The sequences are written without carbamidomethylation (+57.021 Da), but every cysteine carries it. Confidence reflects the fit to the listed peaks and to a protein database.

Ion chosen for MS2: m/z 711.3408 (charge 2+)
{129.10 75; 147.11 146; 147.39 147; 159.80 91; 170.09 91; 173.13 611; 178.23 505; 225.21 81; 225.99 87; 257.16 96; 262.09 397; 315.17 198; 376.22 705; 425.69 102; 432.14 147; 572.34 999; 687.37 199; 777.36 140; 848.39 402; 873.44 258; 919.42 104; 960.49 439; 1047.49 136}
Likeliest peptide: SINM[Oxidation]SWDPVTQK
Confidence: 0.99
Other contenders: none in contention
Calculated mass: 1420.6657 Da
Explained intensity: 67%
Cleavages seen: 7 of 11
Neutral mass: 1420.667 Da
Peaks accounted for:
y1: 147.11
y3: 376.22
y5: 572.34
y6: 687.37
y7: 873.44
y8: 960.49
b3: 315.17
y1-H2O: 129.10
y2-H2O: 257.16
a2: 173.13
int NM[Oxidation]: 262.09

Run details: Species in the dataset: Spodoptera frugiperda and Trichoplusia ni. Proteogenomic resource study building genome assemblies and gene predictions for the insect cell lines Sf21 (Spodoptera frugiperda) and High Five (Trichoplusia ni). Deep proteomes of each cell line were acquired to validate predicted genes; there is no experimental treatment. Recorded for this sample: strain: High Five; material: cells; extract: tryptic peptides, high pH reversed-phase prefractionated; method: MaxQuant Andromeda peak list, HCD FTMS. The protease here was trypsin. Fragments with a clear isotope pattern were recalculated as singly charged ions.